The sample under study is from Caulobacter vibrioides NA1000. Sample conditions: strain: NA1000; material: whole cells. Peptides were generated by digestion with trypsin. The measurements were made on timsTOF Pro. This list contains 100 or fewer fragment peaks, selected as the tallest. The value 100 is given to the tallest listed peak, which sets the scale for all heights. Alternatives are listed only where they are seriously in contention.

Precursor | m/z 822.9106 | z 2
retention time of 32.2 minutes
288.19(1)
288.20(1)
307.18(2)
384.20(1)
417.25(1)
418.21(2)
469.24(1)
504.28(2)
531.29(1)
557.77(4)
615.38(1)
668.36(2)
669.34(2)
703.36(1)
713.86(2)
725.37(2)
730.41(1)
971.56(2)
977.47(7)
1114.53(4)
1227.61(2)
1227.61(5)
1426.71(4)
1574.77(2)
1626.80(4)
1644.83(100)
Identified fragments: 418.21 (b4); 504.28 (y4); 531.29 (b5); 557.77 (y10++); 668.36 (b6); 669.34 (y12-H2O++); 713.86 (y13++); 725.37 (b7); 977.47 (y9); 1114.53 (y10); 1227.61 (y11); 1426.71 (y13)
Match: AFAQLHGGEMVIESR
Conf.: highly likely
Modifications: none
Formula: C71H113N21O22S
Bond coverage: 6 of 14
Protein's organism: Caulobacter vibrioides
Precursor neutral mass: 1643.807 Da
Likely co-fragmented peptide: KGDTSGQLQDVVELR (2+, m/z 822.93): 288.20 (y2); 417.25 (y3); 615.38 (y5); 730.41 (y6); 971.56 (y8)